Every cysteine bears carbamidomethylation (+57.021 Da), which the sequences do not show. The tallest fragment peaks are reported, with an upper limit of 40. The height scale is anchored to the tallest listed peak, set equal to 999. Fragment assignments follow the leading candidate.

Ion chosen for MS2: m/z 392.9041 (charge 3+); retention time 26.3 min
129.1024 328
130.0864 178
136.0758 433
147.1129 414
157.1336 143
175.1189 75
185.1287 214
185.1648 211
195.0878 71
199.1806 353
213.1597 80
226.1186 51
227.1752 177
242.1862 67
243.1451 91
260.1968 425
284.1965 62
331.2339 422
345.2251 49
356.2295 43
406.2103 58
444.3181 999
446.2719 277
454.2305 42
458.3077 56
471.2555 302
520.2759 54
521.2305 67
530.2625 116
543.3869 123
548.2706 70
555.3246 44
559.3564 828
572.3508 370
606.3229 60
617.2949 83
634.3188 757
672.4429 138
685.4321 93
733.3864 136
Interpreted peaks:
147.1129,y1
260.1968,y2
331.2339,y3
444.3181,y4
543.3869,y5
243.1451,b2
356.2295,b3
471.2555,b4
634.3188,b5
733.3864,b6
129.1024,y1-H2O
130.0864,y1-NH3
242.1862,y2-H2O
226.1186,b2-NH3
454.2305,b4-NH3
617.2949,b5-NH3
606.3229,a5
157.1336,int. LA-CO
185.1287,int. LA
185.1648,int. VL-CO
213.1597,int. VL
284.1965,int. VLA
520.2759,int. KLDY
136.0758,imm(Y)
Suggested sequence: NKLDYVLALK
Match probability: 99%
PTMs: none
Theoretical neutral mass: 1175.6914 Da
Precursor error: -0.8 ppm
Bond coverage: 8 of 9
Protein match: Ribosomal protein S4, putative (ACA1_365780, L8GLU0)
Residues: 83-92
Precursor neutral mass: 1175.690 Da
Order taken from the database: N1-K2

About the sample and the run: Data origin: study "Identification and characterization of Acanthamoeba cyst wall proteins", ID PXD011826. The sample analysed here came from Acanthamoeba castellanii str. Neff. Experimental condition: strain: Neff; material: purified mature cyst walls. Proteins were digested with trypsin.